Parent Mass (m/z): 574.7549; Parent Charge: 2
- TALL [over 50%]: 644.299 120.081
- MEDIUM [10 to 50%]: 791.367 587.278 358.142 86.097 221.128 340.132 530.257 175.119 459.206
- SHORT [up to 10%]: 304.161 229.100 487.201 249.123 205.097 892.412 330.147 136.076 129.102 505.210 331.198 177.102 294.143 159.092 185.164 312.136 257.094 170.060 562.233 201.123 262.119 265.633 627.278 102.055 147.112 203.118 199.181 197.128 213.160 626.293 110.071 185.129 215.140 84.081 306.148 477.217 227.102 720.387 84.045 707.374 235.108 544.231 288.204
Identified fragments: 175.119 = y1 | 304.161 = y2 | 530.257 = y4 | 587.278 = y5 | 294.143 = y5++ | 644.299 = y6 | 791.367 = y7 | 892.412 = y8 | 257.094 = b2 | 358.142 = b3 | 505.210 = b4 | 562.233 = b5 | 626.293 = y6-H2O | 627.278 = y6-NH3 | 340.132 = b3-H2O | 487.201 = b4-H2O | 229.100 = a2 | 330.147 = a3 | 477.217 = a4 | 177.102 = int. FG-CO | 197.128 = int. LT-H2O | 205.097 = int. FG | 215.140 = int. LT | 221.128 = int. TF-CO | 227.102 = int. PE | 249.123 = int. TF | 262.119 = int. FGG | 84.045 = imm(E-H2O) | 86.097 = imm(L/I) | 102.055 = imm(E) | 120.081 = imm(F)
Suggested sequence: C[+39.9949]LTFGGPEER
Match probability: 0.75
Neutral mass: 1147.495 Da

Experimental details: Taxon: Arabidopsis thaliana. Recorded for this sample: strain: Col-0; material: root; treatment: biotin 150 µM, 1 h; extract: streptavidin pull-down of biotinylated proteins. For digestion, trypsin was used. Acquisition instrument: Q Exactive HF. Fragment m/z values are singly charged equivalents where a charge could be assigned, and as recorded otherwise.